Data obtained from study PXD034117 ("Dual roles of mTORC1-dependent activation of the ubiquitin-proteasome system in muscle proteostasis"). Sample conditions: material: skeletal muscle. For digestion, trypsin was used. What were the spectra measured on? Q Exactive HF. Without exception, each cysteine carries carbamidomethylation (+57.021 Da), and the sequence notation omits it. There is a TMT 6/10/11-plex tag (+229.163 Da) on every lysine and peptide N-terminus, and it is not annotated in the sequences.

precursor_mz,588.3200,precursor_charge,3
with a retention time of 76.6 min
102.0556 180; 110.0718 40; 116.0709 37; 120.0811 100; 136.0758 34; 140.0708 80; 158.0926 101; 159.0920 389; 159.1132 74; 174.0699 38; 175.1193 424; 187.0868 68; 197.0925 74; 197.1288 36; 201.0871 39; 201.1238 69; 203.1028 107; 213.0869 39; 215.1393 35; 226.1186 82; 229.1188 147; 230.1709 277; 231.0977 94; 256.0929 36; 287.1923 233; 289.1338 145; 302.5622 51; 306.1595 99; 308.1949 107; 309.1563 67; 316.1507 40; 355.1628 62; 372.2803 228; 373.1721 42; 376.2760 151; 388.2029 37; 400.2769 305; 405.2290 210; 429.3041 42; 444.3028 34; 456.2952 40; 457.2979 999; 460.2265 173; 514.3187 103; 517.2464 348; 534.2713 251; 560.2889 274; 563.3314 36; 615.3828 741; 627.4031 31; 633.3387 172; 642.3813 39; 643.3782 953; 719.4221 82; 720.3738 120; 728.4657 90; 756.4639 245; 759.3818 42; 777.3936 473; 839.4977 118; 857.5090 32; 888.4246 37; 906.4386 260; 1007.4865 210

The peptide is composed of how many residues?
14 residues in total.

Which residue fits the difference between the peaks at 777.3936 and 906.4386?
Gap: 129.0450 | Match: glutamate (E) | Residue mass: 129.0426

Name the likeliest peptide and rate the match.
1. GIGWLTEGSVEVMR | very high

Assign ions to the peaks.
  175.1193 y1
  306.1595 y2
  405.2290 y3
  534.2713 y4
  633.3387 y5
  720.3738 y6
  777.3936 y7
  906.4386 y8
  1007.4865 y9
  287.1923 b1
  400.2769 b2
  457.2979 b3
  643.3782 b4
  756.4639 b5
  857.5090 b6
  158.0926 y1-NH3
  289.1338 y2-NH3
  388.2029 y3-NH3
  517.2464 y4-NH3
  759.3818 y7-H2O
  888.4246 y8-H2O
  839.4977 b6-H2O
  372.2803 a2
  429.3041 a3
  615.3828 a4
  728.4657 a5
  197.1288 LT-H2O internal
  201.1238 VE-CO internal
  203.1028 TE-CO internal
  213.0869 TE-H2O internal
  215.1393 LT internal
  229.1188 VE internal
  231.0977 TE internal
  316.1507 SVE internal
  373.1721 EGSV internal
  102.0556 immonium E
  159.0920 immonium W
  230.1709 intact tag

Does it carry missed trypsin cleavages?
No.

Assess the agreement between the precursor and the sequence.
We calculate m/z 588.3168, so the error is +5.4 ppm.

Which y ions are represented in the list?
y1, y2, y3, y4, y5, y6, y7, y8 and y9.

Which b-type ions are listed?
b1, b2, b3, b4, b5 and b6.